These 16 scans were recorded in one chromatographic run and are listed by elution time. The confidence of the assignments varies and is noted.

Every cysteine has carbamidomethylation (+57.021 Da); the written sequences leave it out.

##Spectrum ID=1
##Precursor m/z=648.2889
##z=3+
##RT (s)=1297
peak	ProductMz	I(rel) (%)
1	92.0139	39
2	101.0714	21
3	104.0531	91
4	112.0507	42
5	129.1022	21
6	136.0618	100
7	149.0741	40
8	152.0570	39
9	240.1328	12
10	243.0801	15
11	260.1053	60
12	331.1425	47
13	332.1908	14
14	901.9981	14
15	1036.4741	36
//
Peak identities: no assignments
Likeliest peptide: unassigned
Neutral mass: 1941.845 Da

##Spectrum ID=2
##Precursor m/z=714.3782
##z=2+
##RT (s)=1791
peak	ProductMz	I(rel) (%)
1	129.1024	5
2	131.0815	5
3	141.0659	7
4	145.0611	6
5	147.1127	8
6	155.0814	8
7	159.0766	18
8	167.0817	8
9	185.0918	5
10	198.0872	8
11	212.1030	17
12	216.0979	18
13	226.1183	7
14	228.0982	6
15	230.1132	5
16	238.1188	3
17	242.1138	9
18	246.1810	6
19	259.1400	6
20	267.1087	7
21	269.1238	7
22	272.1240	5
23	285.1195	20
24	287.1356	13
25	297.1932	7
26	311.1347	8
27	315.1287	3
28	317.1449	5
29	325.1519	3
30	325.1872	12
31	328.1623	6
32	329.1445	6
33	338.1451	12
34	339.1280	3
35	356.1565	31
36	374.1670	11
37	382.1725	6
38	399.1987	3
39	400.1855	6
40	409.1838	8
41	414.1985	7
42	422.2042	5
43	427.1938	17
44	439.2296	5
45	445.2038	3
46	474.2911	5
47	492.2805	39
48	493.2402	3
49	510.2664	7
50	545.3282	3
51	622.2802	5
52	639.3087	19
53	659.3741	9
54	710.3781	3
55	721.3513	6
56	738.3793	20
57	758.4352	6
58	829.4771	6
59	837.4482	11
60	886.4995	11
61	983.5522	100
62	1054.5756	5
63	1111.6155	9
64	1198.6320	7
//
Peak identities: [(129.10, "y1-H2O"), (131.08, "a2"), (141.07, "b2-H2O"), (145.06, "internal-SG"), (147.11, "y1"), (155.08, "internal-PG"), (159.08, "b2"), (198.09, "internal-ASG-H2O"), (212.10, "b3-H2O"), (216.10, "internal-ASG"), (226.12, "internal-GAP"), (230.11, "b3"), (246.18, "y2"), (287.14, "internal-ASGA"), (315.13, "internal-NAE"), (317.14, "b4"), (325.19, "internal-PGAV"), (356.16, "b5-H2O"), (374.17, "b5"), (414.20, "internal-VNAE"), (427.19, "b6-H2O"), (439.23, "internal-PGAVN"), (445.20, "b6"), (474.29, "y4"), (492.28, "y10^2+"), (510.27, "internal-PGAVNA"), (545.33, "y5"), (659.37, "y6"), (758.44, "y7"), (829.48, "y8"), (886.50, "y9"), (983.55, "y10"), (1111.62, "y12"), (1198.63, "y13")]
Likeliest peptide: ASASGAPGAVNAEVVK
Probability: 99%
Close rivals: none in contention
Theoretical neutral mass: 1426.7416 Da
Intensity explained: 66%
Cleavages seen: 13 of 15
From protein: Proteasome activator PA28 C-terminal domain-containing protein (PANT1444_LOCUS1360, A0A7S0DXZ5)
Species: Phaeocystis antarctica
Neutral mass: 1426.742 Da

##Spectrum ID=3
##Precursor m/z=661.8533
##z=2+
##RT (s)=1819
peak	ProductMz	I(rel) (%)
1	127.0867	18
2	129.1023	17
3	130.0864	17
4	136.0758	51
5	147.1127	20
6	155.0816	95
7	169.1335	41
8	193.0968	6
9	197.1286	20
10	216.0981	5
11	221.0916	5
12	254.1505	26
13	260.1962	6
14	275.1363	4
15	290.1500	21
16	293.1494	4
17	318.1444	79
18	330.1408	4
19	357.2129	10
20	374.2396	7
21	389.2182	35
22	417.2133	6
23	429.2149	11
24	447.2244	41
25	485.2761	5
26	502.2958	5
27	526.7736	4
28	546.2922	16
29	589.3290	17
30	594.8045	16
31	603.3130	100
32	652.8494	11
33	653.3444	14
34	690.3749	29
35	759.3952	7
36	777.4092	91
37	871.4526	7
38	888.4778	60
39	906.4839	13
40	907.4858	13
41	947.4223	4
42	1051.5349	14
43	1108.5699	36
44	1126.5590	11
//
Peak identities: [(129.10, "y1-H2O"), (130.09, "y1-NH3"), (147.11, "y1"), (417.21, "y5-H2O"), (429.21, "b4-H2O"), (447.22, "b4"), (546.29, "b5"), (652.85, "p-H2O^2+"), (653.34, "p-NH3^2+"), (759.40, "y9-H2O"), (777.41, "y9"), (888.48, "b9")]
Likeliest peptide: MTLTVVVGSSGSGK
Probability: 40%
Close rivals: none in contention
Neutral mass: 1321.692 Da

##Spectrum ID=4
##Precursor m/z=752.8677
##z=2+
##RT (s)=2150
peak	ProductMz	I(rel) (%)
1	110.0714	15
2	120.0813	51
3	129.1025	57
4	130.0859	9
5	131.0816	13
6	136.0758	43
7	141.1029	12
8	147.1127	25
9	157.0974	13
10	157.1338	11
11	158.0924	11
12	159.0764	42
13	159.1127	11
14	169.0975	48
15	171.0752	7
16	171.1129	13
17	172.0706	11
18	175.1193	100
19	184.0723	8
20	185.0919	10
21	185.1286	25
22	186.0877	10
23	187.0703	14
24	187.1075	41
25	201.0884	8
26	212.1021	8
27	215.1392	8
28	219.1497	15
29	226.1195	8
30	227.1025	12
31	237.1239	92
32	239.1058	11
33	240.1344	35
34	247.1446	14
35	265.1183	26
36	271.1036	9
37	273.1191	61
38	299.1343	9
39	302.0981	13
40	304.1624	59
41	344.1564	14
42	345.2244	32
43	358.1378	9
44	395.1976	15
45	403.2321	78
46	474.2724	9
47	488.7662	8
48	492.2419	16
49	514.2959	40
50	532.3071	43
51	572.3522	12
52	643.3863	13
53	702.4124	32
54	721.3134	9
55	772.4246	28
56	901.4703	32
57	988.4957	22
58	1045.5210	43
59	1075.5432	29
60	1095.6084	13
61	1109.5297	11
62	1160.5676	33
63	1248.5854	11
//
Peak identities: no assignments
Likeliest peptide: unassigned
Neutral mass: 1503.721 Da

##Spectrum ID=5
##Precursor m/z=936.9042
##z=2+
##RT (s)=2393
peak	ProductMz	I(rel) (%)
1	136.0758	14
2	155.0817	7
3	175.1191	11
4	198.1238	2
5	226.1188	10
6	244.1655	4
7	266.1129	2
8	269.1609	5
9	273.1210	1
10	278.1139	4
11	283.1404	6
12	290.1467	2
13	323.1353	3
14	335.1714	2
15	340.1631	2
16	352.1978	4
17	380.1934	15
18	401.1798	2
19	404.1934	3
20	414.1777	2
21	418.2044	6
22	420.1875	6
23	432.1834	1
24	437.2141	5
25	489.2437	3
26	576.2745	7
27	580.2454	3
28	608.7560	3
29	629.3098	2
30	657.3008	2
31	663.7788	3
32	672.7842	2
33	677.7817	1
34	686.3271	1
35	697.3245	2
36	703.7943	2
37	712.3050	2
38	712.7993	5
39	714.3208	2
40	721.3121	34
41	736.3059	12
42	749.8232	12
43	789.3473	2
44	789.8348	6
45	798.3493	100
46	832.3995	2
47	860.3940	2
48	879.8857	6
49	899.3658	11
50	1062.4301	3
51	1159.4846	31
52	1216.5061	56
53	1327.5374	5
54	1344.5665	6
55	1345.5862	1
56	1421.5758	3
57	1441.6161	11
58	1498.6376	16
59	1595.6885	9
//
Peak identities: no assignments
Likeliest peptide: unidentified
Neutral mass: 1871.794 Da

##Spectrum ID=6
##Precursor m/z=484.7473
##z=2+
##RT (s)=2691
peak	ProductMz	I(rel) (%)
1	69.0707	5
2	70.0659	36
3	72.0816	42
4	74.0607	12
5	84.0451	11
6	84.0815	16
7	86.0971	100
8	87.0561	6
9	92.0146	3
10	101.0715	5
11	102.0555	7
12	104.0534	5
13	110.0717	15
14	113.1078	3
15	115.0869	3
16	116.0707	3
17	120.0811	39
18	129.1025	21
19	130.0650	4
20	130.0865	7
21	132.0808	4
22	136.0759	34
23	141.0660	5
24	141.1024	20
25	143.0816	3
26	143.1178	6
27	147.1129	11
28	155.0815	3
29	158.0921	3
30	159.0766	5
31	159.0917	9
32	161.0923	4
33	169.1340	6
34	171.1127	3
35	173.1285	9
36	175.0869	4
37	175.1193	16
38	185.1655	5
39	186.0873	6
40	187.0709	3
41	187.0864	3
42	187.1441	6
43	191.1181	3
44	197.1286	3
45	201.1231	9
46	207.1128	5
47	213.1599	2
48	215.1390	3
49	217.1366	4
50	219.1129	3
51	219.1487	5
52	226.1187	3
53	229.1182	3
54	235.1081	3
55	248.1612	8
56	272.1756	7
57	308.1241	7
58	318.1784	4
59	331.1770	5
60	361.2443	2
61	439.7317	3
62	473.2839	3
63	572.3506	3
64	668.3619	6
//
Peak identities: no assignments
Likeliest peptide: not identified
Neutral mass: 967.480 Da

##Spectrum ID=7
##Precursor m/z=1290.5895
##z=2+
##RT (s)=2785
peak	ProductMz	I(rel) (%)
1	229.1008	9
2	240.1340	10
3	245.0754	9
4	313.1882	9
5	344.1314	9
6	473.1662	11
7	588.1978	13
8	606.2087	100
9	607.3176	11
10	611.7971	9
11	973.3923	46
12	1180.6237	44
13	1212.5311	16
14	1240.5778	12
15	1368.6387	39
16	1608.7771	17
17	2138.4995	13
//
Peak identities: [(229.10, "internal-PM"), (240.13, "internal-APA"), (245.08, "y2-H2O"), (473.17, "internal-PMDE"), (588.20, "y5-H2O"), (606.21, "y5"), (973.39, "y10"), (1212.53, "y13"), (1240.58, "b14"), (1368.64, "b16")]
Likeliest peptide: KDDAPAAAAAADATGAPAAPAAGAPMDED
Probability: 60%
Close rivals: none in contention
Neutral mass: 2579.164 Da

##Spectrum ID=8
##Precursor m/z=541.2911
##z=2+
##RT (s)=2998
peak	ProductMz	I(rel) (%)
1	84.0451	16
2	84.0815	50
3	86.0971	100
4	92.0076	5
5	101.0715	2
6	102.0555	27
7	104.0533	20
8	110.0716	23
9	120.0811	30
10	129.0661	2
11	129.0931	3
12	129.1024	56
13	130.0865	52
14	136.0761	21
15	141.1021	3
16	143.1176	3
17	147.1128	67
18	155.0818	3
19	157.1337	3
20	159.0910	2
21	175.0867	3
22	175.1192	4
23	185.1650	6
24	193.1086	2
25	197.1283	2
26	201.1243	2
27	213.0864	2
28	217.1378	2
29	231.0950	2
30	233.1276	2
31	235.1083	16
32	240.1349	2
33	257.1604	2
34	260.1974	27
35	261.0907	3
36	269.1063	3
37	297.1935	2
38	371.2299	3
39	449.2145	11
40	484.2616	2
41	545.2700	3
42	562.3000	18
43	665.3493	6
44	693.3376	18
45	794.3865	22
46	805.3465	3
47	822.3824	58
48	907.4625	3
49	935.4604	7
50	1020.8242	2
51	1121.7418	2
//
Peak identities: no assignments
Likeliest peptide: no reliable match
Neutral mass: 1080.568 Da

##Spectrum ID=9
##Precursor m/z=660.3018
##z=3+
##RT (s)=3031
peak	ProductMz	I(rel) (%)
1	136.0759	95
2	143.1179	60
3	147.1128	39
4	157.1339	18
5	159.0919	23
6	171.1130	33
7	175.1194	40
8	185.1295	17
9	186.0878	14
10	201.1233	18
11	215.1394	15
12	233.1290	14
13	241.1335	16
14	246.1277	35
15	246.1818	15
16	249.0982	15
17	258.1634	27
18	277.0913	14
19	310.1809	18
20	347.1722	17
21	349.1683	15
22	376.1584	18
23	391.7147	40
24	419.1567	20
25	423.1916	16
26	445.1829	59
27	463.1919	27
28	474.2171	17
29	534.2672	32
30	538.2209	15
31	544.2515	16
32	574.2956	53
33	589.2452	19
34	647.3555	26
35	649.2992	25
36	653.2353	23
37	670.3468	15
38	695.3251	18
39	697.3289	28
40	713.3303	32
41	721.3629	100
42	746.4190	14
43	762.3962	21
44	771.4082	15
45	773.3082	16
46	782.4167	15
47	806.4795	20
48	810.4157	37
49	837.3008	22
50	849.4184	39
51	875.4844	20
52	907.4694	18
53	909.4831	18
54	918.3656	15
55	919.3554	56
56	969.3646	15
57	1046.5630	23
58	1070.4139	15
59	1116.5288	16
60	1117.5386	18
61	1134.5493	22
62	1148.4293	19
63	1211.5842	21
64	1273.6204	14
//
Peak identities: no assignments
Likeliest peptide: unassigned
Neutral mass: 1977.884 Da

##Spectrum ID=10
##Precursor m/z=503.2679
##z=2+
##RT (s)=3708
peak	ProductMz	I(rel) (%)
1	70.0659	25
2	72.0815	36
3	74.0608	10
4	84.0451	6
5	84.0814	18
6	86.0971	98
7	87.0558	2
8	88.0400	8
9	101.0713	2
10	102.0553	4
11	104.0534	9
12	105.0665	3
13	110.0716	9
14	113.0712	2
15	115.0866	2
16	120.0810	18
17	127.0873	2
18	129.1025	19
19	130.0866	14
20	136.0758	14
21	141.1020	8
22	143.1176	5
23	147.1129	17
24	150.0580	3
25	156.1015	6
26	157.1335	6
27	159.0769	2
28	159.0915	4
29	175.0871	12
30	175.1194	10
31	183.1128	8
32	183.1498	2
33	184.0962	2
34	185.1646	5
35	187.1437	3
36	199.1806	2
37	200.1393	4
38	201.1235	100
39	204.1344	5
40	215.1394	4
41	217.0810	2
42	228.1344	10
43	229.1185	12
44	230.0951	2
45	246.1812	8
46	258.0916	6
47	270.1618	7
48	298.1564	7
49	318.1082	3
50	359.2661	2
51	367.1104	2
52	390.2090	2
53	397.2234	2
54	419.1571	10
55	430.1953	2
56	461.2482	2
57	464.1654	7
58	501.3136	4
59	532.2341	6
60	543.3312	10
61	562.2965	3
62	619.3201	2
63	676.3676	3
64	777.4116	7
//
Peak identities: no assignments
Likeliest peptide: unassigned
Neutral mass: 1004.521 Da

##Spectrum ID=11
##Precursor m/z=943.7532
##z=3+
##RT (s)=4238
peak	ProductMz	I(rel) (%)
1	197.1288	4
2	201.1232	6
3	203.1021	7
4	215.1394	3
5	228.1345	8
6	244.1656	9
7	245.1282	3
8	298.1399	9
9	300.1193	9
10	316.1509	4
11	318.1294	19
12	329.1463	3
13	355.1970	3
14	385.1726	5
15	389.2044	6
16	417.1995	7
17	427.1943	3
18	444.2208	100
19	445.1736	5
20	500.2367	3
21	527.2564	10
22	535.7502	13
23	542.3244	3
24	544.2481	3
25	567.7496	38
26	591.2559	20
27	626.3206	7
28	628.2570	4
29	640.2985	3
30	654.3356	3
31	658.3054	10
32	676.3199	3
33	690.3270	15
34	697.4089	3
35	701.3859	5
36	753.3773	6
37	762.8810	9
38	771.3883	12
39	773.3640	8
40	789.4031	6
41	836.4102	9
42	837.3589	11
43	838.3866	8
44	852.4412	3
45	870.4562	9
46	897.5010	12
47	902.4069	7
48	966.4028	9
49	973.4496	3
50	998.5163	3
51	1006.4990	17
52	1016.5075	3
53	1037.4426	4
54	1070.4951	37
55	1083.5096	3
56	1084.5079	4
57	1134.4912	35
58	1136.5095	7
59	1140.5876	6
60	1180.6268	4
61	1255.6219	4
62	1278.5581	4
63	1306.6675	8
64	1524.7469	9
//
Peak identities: [(197.13, "internal-TI-H2O"), (201.12, "internal-VT"), (203.10, "b2"), (215.14, "internal-TI"), (228.13, "internal-VQ"), (298.14, "internal-PAE"), (300.12, "b3-H2O"), (316.15, "internal-TDV"), (318.13, "b3"), (385.17, "internal-SPAE"), (389.20, "a4"), (417.20, "b4"), (427.19, "y4-NH3"), (444.22, "y4"), (445.17, "internal-PAEM[Oxidation]"), (500.24, "b5-H2O"), (527.26, "y5-CH4SO"), (535.75, "y10-CH4SO^2+"), (544.25, "internal-PAEM[Oxidation]V"), (567.75, "y10^2+"), (591.26, "y5"), (658.31, "b7-H2O"), (676.32, "b7"), (690.33, "y6"), (771.39, "b8-H2O"), (773.36, "y7-CH4SO"), (789.40, "b8"), (837.36, "y7"), (870.46, "b9-H2O"), (902.41, "y8-CH4SO"), (966.40, "y8"), (998.52, "b10-H2O"), (1037.44, "y9"), (1070.50, "y10-CH4SO"), (1134.49, "y10"), (1278.56, "y12")]
Likeliest peptide: TTDVTGTIVQFTGDDGSPAEM[Oxidation]VM[Oxidation]PGDR
Probability: 90%
Close rivals: none in contention
Theoretical neutral mass: 2828.2481 Da
Intensity explained: 74%
Cleavages seen: 13 of 26
From protein: Elongation factor Tu (tufA, G9FI86)
Species: Phaeocystis antarctica
Neutral mass: 2828.238 Da

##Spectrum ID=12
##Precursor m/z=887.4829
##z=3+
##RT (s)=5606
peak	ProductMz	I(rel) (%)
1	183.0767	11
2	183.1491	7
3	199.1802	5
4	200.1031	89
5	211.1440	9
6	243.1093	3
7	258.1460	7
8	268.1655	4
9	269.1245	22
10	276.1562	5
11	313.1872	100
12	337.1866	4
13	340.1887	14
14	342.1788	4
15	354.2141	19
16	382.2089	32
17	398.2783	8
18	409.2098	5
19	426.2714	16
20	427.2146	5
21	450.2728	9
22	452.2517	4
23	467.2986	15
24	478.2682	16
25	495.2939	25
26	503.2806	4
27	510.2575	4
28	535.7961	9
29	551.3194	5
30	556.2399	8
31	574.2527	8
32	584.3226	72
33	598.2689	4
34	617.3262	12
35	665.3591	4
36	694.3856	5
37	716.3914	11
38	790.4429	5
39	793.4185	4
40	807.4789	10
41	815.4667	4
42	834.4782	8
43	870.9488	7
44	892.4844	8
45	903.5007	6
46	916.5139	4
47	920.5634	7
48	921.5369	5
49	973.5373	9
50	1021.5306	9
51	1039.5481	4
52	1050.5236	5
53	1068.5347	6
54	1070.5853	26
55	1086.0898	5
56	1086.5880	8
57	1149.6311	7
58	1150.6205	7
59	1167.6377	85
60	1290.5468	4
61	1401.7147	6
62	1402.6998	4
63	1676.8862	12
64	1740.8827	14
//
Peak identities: [(183.08, "b2-NH3"), (183.15, "internal-IP-CO"), (200.10, "b2"), (211.14, "internal-IP"), (243.11, "internal-NQ"), (258.15, "y2-H2O"), (268.17, "internal-IPG"), (269.12, "internal-PGN"), (276.16, "y2"), (313.19, "b3"), (340.19, "internal-PLE"), (342.18, "internal-VNQ"), (382.21, "internal-IPGN"), (398.28, "a4"), (426.27, "b4"), (452.25, "internal-PPGTV"), (478.27, "y9-H2O^2+"), (495.29, "internal-PGNIL"), (503.28, "y4"), (535.80, "y10^2+"), (551.32, "internal-PPGTVV"), (574.25, "internal-PLESM[Oxidation]"), (584.32, "y11^2+"), (617.33, "y5"), (694.39, "b7"), (716.39, "y6"), (790.44, "b8-NH3"), (807.48, "b8"), (815.47, "y7"), (870.95, "y16^2+"), (916.51, "y8"), (920.56, "b9"), (973.54, "y9"), (1070.59, "y10"), (1149.63, "y11-H2O"), (1150.62, "y11-NH3"), (1167.64, "y11"), (1401.71, "y13"), (1676.89, "y16-CH4SO"), (1740.88, "y16")]
Likeliest peptide: AQLIPGNILPLESM[Oxidation]PPGTVVNQVEK
Probability: 99%
Close rivals: none in contention
Theoretical neutral mass: 2659.4255 Da
Intensity explained: 82%
Cleavages seen: 16 of 24
From protein: Ribosomal protein L2 C-terminal domain-containing protein (PANT1444_LOCUS7450, A0A7S0EFU0)
Species: Phaeocystis antarctica
Neutral mass: 2659.427 Da

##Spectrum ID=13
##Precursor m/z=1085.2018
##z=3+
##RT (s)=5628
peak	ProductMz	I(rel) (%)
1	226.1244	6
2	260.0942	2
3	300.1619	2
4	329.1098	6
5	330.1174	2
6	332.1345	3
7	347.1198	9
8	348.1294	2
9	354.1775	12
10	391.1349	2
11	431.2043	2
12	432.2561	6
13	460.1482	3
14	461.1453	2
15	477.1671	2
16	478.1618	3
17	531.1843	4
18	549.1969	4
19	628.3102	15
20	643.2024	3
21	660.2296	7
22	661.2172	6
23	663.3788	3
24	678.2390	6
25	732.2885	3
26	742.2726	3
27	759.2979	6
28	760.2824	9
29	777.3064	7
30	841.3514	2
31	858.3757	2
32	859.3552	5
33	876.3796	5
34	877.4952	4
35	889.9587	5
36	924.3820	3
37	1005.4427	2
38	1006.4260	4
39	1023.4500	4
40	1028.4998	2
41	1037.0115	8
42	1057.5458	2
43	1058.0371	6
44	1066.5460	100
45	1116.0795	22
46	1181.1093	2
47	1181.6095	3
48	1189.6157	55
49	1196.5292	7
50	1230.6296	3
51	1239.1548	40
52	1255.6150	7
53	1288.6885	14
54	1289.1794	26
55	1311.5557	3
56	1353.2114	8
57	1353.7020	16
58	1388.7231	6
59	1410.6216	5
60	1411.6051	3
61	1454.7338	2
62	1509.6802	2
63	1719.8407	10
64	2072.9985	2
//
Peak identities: no assignments
Likeliest peptide: none found
Neutral mass: 3252.584 Da

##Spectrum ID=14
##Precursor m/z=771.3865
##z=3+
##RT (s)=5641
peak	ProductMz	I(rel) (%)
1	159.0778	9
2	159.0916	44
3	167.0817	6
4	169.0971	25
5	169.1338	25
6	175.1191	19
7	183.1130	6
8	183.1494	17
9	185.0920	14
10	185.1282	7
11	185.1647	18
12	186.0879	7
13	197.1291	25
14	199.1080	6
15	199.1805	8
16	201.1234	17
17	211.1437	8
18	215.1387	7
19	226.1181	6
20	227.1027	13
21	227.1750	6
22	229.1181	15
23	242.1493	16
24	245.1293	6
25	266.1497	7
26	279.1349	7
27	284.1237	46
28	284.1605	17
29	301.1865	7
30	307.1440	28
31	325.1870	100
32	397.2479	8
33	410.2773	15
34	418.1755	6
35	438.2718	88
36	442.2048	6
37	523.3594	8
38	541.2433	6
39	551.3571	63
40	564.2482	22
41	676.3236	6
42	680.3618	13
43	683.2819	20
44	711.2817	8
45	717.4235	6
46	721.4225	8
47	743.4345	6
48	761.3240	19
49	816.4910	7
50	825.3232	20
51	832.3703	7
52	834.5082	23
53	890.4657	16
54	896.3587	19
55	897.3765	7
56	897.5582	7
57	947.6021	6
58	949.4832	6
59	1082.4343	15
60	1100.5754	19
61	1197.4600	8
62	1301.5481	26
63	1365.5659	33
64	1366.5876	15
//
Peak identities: no assignments
Likeliest peptide: none found
Neutral mass: 2311.138 Da

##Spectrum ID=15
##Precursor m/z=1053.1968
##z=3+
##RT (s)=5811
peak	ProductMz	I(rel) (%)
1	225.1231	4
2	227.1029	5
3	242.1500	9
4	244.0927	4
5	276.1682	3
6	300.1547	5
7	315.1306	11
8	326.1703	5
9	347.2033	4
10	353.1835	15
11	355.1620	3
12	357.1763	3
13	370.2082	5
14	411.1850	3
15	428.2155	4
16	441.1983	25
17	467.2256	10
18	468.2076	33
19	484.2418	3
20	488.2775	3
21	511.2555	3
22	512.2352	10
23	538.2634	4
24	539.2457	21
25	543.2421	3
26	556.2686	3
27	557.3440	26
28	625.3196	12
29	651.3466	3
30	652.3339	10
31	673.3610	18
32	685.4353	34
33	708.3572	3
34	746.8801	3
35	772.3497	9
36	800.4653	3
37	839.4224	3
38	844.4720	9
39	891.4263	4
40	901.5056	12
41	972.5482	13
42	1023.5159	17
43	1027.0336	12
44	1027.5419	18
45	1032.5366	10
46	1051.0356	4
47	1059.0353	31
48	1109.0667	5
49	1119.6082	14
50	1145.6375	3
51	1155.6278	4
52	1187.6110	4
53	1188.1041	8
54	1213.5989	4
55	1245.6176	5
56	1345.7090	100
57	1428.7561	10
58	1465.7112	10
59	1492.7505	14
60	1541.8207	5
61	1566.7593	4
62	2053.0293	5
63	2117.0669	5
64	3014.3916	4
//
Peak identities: no assignments
Likeliest peptide: unidentified
Neutral mass: 3156.569 Da

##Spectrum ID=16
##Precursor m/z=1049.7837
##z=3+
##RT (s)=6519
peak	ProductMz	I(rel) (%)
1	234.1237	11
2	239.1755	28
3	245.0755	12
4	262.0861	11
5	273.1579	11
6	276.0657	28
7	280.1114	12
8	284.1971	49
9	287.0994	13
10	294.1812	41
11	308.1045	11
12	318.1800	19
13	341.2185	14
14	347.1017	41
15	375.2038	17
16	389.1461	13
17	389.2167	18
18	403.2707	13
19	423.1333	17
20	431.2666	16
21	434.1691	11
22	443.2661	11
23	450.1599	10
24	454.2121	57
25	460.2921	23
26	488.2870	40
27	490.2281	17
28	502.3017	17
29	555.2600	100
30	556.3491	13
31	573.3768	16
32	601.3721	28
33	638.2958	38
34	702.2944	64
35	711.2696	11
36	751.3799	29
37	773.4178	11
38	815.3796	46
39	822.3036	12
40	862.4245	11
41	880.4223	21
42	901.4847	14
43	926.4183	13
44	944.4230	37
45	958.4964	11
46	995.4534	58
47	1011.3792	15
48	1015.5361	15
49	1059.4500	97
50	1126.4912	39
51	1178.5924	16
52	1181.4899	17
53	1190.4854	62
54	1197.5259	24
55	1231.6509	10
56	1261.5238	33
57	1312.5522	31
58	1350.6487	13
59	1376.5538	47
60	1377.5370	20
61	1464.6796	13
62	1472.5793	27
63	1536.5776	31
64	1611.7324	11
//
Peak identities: [(245.08, "internal-DE"), (262.09, "internal-TC"), (276.07, "internal-CD"), (280.11, "internal-FC-CO"), (284.20, "b3"), (287.10, "internal-GDN"), (294.18, "y2"), (308.10, "internal-FC"), (318.18, "internal-IFG"), (347.10, "internal-CDA"), (375.20, "internal-FGLG"), (389.22, "internal-AIFG"), (403.27, "a4"), (423.13, "internal-FCD"), (431.27, "b4"), (434.17, "internal-GDNF"), (450.16, "internal-YGDN"), (454.21, "y3"), (460.29, "a5"), (488.29, "b5"), (555.26, "y4"), (573.38, "a6"), (601.37, "b6"), (638.30, "y5-CH4SO"), (702.29, "y5"), (751.38, "y6-CH4SO"), (773.42, "b8"), (815.38, "y6"), (880.42, "y7-CH4SO"), (901.48, "b9"), (926.42, "y7-H2O"), (944.42, "y7"), (958.50, "b10"), (995.45, "y8-CH4SO"), (1015.54, "b11"), (1059.45, "y8"), (1126.49, "y9-CH4SO"), (1178.59, "b12"), (1190.49, "y9"), (1197.53, "y10-CH4SO"), (1261.52, "y10"), (1312.55, "y11-CH4SO"), (1350.65, "b14"), (1376.55, "y11"), (1464.68, "b15"), (1472.58, "y12-CH4SO"), (1536.58, "y12"), (1611.73, "b16")]
Likeliest peptide: VAIFGLGDQGGYGDNFCDAMDELM[Oxidation]TCFK
Probability: 99%
Close rivals: none in contention
Theoretical neutral mass: 3146.3130 Da
Intensity explained: 86%
Cleavages seen: 22 of 27
From protein: Flavodoxin-like domain-containing protein (PANT1444_LOCUS19329, A0A6T7TZC0)
Species: Phaeocystis antarctica
Neutral mass: 3146.329 Da

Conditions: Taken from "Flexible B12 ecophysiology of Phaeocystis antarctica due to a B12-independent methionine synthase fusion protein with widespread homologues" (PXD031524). The sample originates from Phaeocystis antarctica. The digestion used trypsin. What were the spectra measured on? Q Exactive.